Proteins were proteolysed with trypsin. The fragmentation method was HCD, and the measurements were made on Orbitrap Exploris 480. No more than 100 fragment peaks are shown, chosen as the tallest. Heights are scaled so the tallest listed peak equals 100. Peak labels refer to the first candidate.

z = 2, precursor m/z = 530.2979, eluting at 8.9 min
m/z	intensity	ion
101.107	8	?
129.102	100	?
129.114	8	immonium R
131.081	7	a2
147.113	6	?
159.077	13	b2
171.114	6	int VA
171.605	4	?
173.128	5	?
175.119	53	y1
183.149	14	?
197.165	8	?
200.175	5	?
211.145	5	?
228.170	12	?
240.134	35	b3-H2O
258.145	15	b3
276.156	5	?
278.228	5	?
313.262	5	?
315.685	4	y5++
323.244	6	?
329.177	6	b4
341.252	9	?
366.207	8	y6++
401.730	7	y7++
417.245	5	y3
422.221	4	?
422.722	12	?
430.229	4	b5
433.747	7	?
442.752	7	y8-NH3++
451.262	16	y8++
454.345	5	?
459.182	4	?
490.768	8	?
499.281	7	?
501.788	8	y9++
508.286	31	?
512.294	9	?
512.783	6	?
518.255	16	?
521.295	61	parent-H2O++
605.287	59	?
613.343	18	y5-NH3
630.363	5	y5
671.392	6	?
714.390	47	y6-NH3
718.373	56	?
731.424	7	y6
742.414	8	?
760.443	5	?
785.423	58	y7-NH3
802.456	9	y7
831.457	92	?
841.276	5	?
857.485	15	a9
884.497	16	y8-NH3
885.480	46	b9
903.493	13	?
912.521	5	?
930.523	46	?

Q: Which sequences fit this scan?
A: GTVATGRIER
Confidence: almost certain

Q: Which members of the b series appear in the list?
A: b2, b3, b4, b5 and b9.

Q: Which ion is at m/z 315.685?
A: The signal at m/z 315.685 is annotated y5++: the last 5 residues (GRIER), charge 2+.

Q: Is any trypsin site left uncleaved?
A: 1 in total, after R7.